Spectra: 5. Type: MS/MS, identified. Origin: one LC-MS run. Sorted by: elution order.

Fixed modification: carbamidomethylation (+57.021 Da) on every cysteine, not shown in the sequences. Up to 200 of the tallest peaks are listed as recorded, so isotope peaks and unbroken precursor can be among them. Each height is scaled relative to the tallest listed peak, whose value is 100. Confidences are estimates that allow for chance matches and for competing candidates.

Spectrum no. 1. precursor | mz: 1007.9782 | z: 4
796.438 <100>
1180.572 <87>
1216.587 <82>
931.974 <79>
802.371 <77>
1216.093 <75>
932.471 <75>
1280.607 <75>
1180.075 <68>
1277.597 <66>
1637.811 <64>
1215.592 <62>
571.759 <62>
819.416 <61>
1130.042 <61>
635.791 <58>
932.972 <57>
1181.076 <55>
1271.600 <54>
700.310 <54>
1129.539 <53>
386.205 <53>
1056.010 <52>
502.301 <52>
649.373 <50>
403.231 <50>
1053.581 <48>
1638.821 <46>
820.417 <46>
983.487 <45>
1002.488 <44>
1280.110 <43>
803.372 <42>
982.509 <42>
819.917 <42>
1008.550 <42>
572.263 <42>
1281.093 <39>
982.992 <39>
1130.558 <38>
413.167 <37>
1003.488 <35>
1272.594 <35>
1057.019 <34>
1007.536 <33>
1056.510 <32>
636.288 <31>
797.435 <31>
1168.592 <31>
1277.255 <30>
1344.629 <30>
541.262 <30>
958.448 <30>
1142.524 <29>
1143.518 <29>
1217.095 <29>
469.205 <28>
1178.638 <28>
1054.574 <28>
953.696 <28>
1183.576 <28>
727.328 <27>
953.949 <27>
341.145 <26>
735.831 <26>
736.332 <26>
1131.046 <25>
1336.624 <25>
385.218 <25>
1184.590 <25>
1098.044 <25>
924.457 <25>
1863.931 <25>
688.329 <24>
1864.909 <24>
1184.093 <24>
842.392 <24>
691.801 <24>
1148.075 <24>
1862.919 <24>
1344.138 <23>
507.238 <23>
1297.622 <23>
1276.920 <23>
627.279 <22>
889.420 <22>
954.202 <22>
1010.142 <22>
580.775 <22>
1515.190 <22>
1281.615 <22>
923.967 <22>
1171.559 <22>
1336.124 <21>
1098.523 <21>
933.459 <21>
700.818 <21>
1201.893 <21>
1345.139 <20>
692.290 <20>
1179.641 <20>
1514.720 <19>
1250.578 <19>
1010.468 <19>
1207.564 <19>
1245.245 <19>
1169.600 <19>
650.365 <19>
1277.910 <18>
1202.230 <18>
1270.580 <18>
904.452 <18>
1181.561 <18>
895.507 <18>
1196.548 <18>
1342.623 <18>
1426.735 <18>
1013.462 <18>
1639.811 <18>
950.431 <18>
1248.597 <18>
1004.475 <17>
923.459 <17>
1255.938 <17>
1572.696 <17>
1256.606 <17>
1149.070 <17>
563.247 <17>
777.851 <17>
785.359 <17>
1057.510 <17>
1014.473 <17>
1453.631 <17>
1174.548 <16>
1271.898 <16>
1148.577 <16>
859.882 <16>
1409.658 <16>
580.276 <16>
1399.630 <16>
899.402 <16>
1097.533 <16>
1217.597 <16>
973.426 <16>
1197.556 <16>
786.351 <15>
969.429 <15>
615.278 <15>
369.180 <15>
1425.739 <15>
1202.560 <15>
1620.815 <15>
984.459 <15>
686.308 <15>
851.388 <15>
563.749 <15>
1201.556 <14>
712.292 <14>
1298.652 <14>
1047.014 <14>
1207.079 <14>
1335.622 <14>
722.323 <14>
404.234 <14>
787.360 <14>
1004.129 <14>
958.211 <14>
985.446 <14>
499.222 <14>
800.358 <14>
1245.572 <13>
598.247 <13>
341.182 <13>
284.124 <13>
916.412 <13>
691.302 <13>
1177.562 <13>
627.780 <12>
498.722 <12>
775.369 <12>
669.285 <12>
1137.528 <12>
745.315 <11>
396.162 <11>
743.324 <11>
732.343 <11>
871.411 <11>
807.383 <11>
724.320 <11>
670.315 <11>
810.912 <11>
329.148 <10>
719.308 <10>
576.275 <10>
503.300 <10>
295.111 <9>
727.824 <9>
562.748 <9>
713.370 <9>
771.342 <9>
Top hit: LSPEGEKFNPNEQEATFM(ox)TPQPDKEDGTVFFVQQK
Conf.: 0.99
Close rivals: none found
Elemental formula: C178H266N44O61S | Explained intensity: 56% | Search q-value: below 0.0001
Assigned peaks: {"284.124": "internal PEG", "295.111": "internal FM(ox)", "329.148": "internal QEA", "341.145": "internal PNE", "341.182": "internal PDK", "385.218": "y3-18", "386.205": "y3-17", "396.162": "internal TFM(ox)", "403.231": "y3", "404.234": "y3 iso1", "413.167": "internal PEGE", "469.205": "internal PNEQ", "502.301": "y4", "503.300": "y4 iso1", "541.262": "b10-18^2+", "598.247": "internal PNEQE", "649.373": "y5", "669.285": "internal PNEQEA", "688.329": "internal PEGEKF", "713.370": "y12^2+", "727.328": "b13-17^2+", "727.824": "b13-17^2+ iso1", "796.438": "y6", "797.435": "y6 iso1", "800.358": "b14^2+", "810.912": "y14-17^2+", "819.416": "y14^2+", "819.917": "y14^2+ iso1", "820.417": "y14^2+ iso2", "871.411": "b8-17", "895.507": "y7", "923.459": "y16-17^2+", "923.967": "y16-17^2+ iso1", "931.974": "y16^2+", "932.471": "y16^2+ iso1", "932.972": "y16^2+ iso2", "982.509": "y17^2+", "985.446": "b9-17", "1002.488": "b9", "1003.488": "b9 iso1", "1047.014": "y18-18^2+", "1053.581": "y9", "1056.010": "y18^2+", "1056.510": "y18^2+ iso1", "1057.019": "y18^2+ iso2", "1129.539": "y19^2+", "1130.042": "y19^2+ iso1", "1148.075": "y20-64^2+", "1148.577": "y20-64^2+ iso1", "1149.070": "y20-64^2+ iso2", "1168.592": "y10", "1169.600": "y10 iso1", "1171.559": "y20-17^2+", "1180.075": "y20^2+", "1180.572": "y20^2+ iso1", "1181.076": "y20^2+ iso2", "1196.548": "b21^2+", "1201.556": "y31^3+", "1201.893": "y31^3+ iso1", "1202.230": "y31^3+ iso2", "1202.560": "y31^3+ iso3", "1207.079": "y21-17^2+", "1215.592": "y21^2+", "1216.093": "y21^2+ iso1", "1216.587": "y21^2+ iso2", "1217.095": "y21^2+ iso3", "1271.600": "y22-17^2+", "1276.920": "y33^3+", "1277.255": "y33^3+ iso1", "1277.597": "y33^3+ iso2", "1280.110": "y22^2+", "1280.607": "y11-17", "1281.615": "y11-17 iso1", "1297.622": "y11", "1335.622": "y23-17^2+", "1336.124": "y23-17^2+ iso1", "1336.624": "y23-17^2+ iso2", "1342.623": "b12", "1344.138": "y23^2+", "1344.629": "y23^2+ iso1", "1345.139": "y23^2+ iso2", "1399.630": "y24-18^2+", "1425.739": "y12", "1426.735": "y12 iso1", "1453.631": "b13-17", "1620.815": "y14-17", "1637.811": "y14", "1638.821": "y14 iso1", "1639.811": "y14 iso2", "1862.919": "y16", "1863.931": "y16 iso1"}

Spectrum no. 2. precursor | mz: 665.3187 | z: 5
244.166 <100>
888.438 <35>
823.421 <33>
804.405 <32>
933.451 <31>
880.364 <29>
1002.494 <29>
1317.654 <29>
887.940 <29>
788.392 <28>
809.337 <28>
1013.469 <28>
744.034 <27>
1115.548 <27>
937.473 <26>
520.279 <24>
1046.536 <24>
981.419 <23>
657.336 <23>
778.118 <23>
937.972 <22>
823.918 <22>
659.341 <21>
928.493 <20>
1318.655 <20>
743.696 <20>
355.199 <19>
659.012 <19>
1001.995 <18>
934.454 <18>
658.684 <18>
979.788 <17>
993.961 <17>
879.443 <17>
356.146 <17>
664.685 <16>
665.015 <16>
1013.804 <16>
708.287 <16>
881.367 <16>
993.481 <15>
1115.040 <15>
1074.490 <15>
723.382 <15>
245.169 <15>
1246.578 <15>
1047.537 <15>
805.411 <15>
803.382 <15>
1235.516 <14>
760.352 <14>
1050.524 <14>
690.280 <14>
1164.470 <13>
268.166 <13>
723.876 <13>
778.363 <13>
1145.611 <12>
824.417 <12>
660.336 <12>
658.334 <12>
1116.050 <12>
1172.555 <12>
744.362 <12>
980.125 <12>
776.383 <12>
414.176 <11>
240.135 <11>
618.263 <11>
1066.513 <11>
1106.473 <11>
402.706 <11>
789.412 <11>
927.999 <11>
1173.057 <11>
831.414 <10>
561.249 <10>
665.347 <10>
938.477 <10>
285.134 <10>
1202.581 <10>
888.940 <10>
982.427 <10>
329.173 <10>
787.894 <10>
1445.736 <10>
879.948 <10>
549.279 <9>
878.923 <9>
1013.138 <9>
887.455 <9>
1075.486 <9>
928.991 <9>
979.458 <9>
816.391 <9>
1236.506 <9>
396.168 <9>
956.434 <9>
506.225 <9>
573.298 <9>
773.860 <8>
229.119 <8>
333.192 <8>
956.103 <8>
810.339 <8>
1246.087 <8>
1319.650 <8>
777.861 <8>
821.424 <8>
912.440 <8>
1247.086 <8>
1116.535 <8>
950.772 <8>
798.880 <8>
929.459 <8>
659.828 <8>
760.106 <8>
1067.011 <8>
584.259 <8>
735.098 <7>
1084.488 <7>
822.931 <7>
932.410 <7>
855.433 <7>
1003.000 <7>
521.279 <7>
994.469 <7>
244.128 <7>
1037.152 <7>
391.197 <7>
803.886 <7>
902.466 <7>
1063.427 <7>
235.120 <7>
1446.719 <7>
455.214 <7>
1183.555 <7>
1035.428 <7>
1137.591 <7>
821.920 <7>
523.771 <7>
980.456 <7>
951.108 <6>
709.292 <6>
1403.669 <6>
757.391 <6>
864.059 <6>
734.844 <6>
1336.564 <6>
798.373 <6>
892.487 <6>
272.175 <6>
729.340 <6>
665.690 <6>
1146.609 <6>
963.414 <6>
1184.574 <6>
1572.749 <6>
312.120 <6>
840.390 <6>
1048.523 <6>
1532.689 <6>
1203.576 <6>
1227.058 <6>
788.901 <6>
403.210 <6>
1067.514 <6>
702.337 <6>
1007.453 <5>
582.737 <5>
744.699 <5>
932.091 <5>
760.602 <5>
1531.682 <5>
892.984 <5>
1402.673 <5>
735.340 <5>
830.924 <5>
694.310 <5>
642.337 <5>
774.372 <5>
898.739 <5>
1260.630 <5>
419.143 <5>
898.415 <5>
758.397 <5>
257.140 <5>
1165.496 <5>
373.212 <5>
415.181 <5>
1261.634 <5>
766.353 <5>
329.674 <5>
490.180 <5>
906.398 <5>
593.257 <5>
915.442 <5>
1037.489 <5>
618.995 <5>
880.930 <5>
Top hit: ITATSDDKFDPEEVEAEKGDVLEFHFEPK
Conf.: 0.99
Close rivals: none found
Elemental formula: C148H220N34O53 | Explained intensity: 52% | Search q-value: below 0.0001
Assigned peaks: {"229.119": "internal EV", "244.128": "internal DK", "244.166": "y2", "245.169": "y2 iso1", "257.140": "internal FH-28", "268.166": "b3-18", "285.134": "internal FH", "329.173": "y5^2+", "329.674": "y5^2+ iso1", "355.199": "y3-18", "356.146": "internal PEE", "373.212": "y3", "391.197": "internal DKF", "396.168": "internal EFH-18", "402.706": "y6^2+", "403.210": "y6^2+ iso1", "414.176": "internal EFH", "415.181": "internal EFH iso1", "419.143": "internal TSDD", "455.214": "internal PEEV", "506.225": "internal DDKF", "520.279": "y4", "521.279": "y4 iso1", "523.771": "y8^2+", "549.279": "y14^3+", "561.249": "internal EFHF", "573.298": "y9^2+", "584.259": "internal PEEVE", "657.336": "y5", "658.334": "y5 iso1", "723.382": "y12^2+", "743.696": "y19^3+", "744.034": "y19^3+ iso1", "744.362": "y19^3+ iso2", "744.699": "y19^3+ iso3", "766.353": "b14-17^2+", "787.894": "y13^2+", "804.405": "y6", "805.411": "y6 iso1", "823.421": "y14^2+", "823.918": "y14^2+ iso1", "824.417": "y14^2+ iso2", "840.390": "b23^3+", "878.923": "y15-18^2+", "887.940": "y15^2+", "888.438": "y15^2+ iso1", "888.940": "y15^2+ iso2", "915.442": "y7-18", "933.451": "y7", "934.454": "y7 iso1", "937.473": "y16^2+", "937.972": "y16^2+ iso1", "938.477": "y16^2+ iso2", "993.481": "y17-17^2+", "1001.995": "y17^2+", "1002.494": "y17^2+ iso1", "1003.000": "y17^2+ iso2", "1013.138": "y26^3+", "1013.469": "y26^3+ iso1", "1013.804": "y26^3+ iso2", "1046.536": "y8", "1047.537": "y8 iso1", "1066.513": "y18^2+", "1067.011": "y18^2+ iso1", "1067.514": "y18^2+ iso2", "1115.040": "y19^2+", "1115.548": "y19^2+ iso1", "1116.050": "y19^2+ iso2", "1145.611": "y9", "1146.609": "y9 iso1", "1172.555": "y20^2+", "1173.057": "y20^2+ iso1", "1246.087": "y21^2+", "1246.578": "y21^2+ iso1", "1247.086": "y21^2+ iso2", "1260.630": "y10", "1261.634": "y10 iso1", "1317.654": "y11", "1318.655": "y11 iso1", "1319.650": "y11 iso2", "1445.736": "y12", "1531.682": "b14-17", "1532.689": "b14-17 iso1"}

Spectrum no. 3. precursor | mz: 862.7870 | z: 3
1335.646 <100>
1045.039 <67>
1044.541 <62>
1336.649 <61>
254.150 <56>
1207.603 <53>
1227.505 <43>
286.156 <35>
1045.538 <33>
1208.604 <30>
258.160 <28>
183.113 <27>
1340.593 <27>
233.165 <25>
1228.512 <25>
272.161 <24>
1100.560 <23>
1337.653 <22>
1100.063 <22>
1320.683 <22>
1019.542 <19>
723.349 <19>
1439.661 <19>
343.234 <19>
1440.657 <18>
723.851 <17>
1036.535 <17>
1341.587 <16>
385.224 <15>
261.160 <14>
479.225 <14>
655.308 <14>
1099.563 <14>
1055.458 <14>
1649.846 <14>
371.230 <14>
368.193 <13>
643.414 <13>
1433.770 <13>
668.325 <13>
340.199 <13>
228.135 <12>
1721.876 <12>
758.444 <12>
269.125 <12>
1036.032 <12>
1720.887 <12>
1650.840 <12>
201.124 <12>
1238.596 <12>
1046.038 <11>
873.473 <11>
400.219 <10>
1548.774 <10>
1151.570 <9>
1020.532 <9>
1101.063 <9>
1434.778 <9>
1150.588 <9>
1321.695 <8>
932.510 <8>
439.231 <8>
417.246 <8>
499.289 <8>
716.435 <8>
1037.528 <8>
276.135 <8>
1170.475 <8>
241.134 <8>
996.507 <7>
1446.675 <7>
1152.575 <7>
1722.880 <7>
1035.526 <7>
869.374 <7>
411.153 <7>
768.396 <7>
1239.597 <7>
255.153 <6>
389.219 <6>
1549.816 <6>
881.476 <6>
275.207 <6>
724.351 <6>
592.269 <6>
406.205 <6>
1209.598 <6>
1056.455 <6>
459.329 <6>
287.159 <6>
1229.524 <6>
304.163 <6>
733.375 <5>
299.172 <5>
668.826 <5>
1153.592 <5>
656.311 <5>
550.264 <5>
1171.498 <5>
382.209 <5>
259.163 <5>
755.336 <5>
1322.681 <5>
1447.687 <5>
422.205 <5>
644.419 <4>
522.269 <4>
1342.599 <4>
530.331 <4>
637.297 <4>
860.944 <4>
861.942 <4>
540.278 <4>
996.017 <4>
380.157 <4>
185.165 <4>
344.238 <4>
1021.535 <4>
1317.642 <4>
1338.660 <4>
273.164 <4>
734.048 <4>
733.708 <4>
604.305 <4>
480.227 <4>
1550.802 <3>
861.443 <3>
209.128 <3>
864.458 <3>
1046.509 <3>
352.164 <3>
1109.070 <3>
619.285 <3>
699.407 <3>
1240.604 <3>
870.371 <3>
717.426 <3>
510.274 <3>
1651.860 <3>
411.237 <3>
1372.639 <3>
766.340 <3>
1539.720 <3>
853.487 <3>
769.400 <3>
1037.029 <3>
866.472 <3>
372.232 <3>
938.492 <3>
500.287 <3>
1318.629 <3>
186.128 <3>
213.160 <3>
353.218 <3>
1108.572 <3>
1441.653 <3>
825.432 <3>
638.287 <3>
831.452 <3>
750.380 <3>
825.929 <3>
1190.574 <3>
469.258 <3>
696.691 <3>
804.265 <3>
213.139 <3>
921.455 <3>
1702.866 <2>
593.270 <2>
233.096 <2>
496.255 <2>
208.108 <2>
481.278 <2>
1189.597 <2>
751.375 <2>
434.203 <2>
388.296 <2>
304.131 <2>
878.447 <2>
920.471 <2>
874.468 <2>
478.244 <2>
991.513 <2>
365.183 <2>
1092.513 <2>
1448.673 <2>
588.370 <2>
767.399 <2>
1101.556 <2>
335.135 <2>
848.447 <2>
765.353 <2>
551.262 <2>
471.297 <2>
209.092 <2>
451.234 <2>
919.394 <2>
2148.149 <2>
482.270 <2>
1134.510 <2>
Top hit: VTAVQPGNVATDLLGMSTDQEALKK
Conf.: 0.99
Close rivals: none found
Elemental formula: C110H188N30O39S | Explained intensity: 44% | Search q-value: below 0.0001
Assigned peaks: {"183.113": "b2-18", "201.124": "b2", "254.150": "b3-18", "255.153": "b3-18 iso1", "269.125": "internal PGN", "272.161": "b3", "273.164": "b3 iso1", "275.207": "y2", "299.172": "internal AVQ", "343.234": "a4", "344.238": "a4 iso1", "353.218": "b4-18", "368.193": "internal PGNV", "371.230": "b4", "372.232": "b4 iso1", "382.209": "internal VQPG", "388.296": "y3", "400.219": "internal TAVQ", "439.231": "internal PGNVA", "459.329": "y4", "471.297": "a5", "481.278": "b5-18", "499.289": "b5", "510.274": "y9^2+", "540.278": "internal PGNVAT", "588.370": "y5", "604.305": "y11^2+", "699.407": "y6-17", "716.435": "y6", "750.380": "b8-17", "767.399": "b8", "825.432": "y15^2+", "825.929": "y15^2+ iso1", "831.452": "y7", "860.944": "y16^2+", "861.443": "y16^2+ iso1", "861.942": "y16^2+ iso2", "866.472": "b9", "932.510": "y8", "996.017": "y19^2+", "1019.542": "y9", "1035.526": "y20-18^2+", "1036.032": "y20-17^2+", "1044.541": "y20^2+", "1045.039": "y20^2+ iso1", "1045.538": "y20^2+ iso2", "1046.038": "y20^2+ iso3", "1099.563": "y21-18^2+", "1100.063": "y21-17^2+", "1100.560": "y21-17^2+ iso1", "1101.063": "y21-17^2+ iso2", "1101.556": "y21-17^2+ iso3", "1108.572": "y21^2+", "1109.070": "y21^2+ iso1", "1150.588": "y10", "1189.597": "y11-18", "1190.574": "y11-17", "1207.603": "y11", "1208.604": "y11 iso1", "1209.598": "y11 iso2", "1320.683": "y12", "1321.695": "y12 iso1", "1433.770": "y13", "1434.778": "y13 iso1", "1549.816": "b16-18", "1649.846": "y15", "1650.840": "y15 iso1", "1702.866": "y16-18", "1720.887": "y16", "1721.876": "y16 iso1", "1722.880": "y16 iso2"}
Likely co-fragmented peptide: LFQPSDYDDLIIER, charge 2, m/z 862.43; its peaks: b2 261.160, y2 304.163, b3 389.219, y3 417.246, y4 530.331, y5 643.414, y6 758.444, y7 873.473, y8 1036.535, y9 1151.570, y10 1238.596, y11 1335.646

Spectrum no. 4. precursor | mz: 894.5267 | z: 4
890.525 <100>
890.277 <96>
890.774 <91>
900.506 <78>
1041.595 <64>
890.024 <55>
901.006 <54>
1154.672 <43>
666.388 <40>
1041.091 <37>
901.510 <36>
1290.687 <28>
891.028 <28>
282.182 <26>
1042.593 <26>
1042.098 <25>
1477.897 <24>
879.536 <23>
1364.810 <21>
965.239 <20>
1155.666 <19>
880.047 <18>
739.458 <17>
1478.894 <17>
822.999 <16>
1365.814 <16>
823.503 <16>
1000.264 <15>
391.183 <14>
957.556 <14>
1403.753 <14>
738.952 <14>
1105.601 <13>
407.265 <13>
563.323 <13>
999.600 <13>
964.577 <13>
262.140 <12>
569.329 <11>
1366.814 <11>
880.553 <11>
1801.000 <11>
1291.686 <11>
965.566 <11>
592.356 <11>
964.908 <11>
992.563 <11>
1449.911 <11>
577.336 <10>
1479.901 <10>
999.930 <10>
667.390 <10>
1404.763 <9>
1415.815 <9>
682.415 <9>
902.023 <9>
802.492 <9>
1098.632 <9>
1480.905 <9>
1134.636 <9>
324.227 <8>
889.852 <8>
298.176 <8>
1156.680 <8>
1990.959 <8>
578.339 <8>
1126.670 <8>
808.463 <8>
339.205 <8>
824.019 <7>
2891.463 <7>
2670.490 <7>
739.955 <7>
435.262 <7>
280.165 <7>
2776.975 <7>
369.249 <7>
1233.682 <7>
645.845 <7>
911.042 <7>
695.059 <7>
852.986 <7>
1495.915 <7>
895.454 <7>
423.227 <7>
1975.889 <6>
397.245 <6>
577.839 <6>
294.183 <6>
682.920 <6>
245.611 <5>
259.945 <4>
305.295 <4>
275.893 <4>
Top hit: QPLLQPRPQLPILPALPSLVLGQGRPEPPPLDK
Conf.: 0.90
Close rivals: none found
Elemental formula: C166H276N44O43 | Explained intensity: 73% | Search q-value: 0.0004
Assigned peaks: {"262.140": "y2", "280.165": "internal LPS-18", "282.182": "internal LPA", "298.176": "internal LPS", "324.227": "internal PLL", "339.205": "b3", "397.245": "internal PSLV", "423.227": "internal PPLD", "435.262": "b4-17", "563.323": "b5-17", "569.329": "y5", "592.356": "internal PRPQL", "645.845": "y12^2+", "666.388": "y6", "667.390": "y6 iso1", "682.415": "b12-18^2+", "682.920": "b12-18^2+ iso1", "738.952": "b13-18^2+", "739.458": "b13-18^2+ iso1", "739.955": "b13-18^2+ iso2", "808.463": "y15^2+", "822.999": "b15-18^2+", "823.503": "b15-18^2+ iso1", "879.536": "b16-18^2+", "890.024": "precursor-18^4+", "890.277": "precursor-17^4+", "890.525": "precursor-17^4+ iso1", "890.774": "precursor-17^4+ iso2", "891.028": "precursor-17^4+ iso3", "900.506": "y17^2+", "901.006": "y17^2+ iso1", "901.510": "y17^2+ iso2", "992.563": "y19^2+", "1041.091": "y20^2+", "1041.595": "b9-17", "1042.593": "b9-17 iso1", "1105.601": "y10", "1154.672": "b10-17", "1155.666": "b10-17 iso1", "1290.687": "y12", "1291.686": "y12 iso1", "1364.810": "b12-17", "1365.814": "b12-17 iso1", "1366.814": "b12-17 iso2", "1477.897": "b13-17", "1478.894": "b13-17 iso1", "1479.901": "b13-17 iso2", "1480.905": "b13-17 iso3"}

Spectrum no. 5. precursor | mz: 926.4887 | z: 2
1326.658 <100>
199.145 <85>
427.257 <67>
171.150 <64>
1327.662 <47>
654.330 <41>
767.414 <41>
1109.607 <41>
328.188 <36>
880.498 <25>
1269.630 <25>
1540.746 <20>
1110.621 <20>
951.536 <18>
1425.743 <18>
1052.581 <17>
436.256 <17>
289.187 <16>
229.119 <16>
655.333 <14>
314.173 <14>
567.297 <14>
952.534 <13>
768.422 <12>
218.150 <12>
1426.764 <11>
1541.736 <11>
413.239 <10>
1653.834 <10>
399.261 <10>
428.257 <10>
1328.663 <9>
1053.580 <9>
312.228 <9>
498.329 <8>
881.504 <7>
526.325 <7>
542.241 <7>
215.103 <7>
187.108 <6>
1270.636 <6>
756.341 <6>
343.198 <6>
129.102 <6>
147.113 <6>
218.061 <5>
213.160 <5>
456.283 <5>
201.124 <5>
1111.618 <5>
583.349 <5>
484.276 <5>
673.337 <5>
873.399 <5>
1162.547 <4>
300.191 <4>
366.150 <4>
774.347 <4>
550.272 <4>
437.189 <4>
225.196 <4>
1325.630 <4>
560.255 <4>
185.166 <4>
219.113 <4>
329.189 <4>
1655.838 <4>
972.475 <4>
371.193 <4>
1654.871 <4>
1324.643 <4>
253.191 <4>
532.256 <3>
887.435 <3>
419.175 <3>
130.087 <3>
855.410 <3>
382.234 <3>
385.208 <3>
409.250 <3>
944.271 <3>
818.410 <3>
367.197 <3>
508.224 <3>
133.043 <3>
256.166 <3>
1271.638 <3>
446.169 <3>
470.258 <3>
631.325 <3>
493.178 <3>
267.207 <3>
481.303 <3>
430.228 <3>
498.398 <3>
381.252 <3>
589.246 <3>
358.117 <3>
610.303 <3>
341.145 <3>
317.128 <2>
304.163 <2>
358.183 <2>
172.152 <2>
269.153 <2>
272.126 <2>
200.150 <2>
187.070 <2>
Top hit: VVLDVGCGTAILSMFAAK
Conf.: 0.99
Close rivals: none found
Elemental formula: C82H138N20O24S2 | Explained intensity: 80% | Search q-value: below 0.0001
Assigned peaks: {"129.102": "y1-18", "130.087": "y1-17", "133.043": "immonium C(cam)", "147.113": "y1", "171.150": "a2", "172.152": "a2 iso1", "185.166": "internal VL-28", "187.108": "internal DV-28", "199.145": "b2", "200.150": "b2 iso1", "201.124": "y2-17", "213.160": "internal VL", "215.103": "internal DV", "218.061": "internal GC", "218.150": "y2", "219.113": "internal FA", "229.119": "internal LD", "272.126": "internal DVG", "289.187": "y3", "312.228": "b3", "317.128": "internal VGC", "328.188": "internal VLD", "329.189": "internal VLD iso1", "343.198": "internal GTAI", "366.150": "internal SMF", "385.208": "internal LDVG", "399.261": "a4", "409.250": "b4-18", "427.257": "b4", "428.257": "b4 iso1", "436.256": "y4", "437.189": "internal SMFA", "498.329": "a5", "526.325": "b5", "550.272": "y5-17", "567.297": "y5", "583.349": "b6", "654.330": "y6", "655.333": "y6 iso1", "767.414": "y7", "768.422": "y7 iso1", "818.410": "y16-18^2+", "880.498": "y8", "881.504": "y8 iso1", "951.536": "y9", "952.534": "y9 iso1", "972.475": "b10", "1052.581": "y10", "1053.580": "y10 iso1", "1109.607": "y11", "1269.630": "y12", "1270.636": "y12 iso1", "1271.638": "y12 iso2", "1326.658": "y13", "1327.662": "y13 iso1", "1328.663": "y13 iso2", "1540.746": "y15", "1653.834": "y16"}

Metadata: The sample under study is from Fusarium graminearum. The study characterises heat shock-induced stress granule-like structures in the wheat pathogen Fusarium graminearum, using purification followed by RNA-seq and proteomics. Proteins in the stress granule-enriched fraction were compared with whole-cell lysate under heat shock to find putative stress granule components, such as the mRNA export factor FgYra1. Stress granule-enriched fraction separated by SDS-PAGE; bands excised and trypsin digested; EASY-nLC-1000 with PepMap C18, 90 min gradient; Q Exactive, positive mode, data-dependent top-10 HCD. Sample conditions: extract: stress granule-enriched fraction. Protein digestion was performed with trypsin. Note that the instrument was Q Exactive.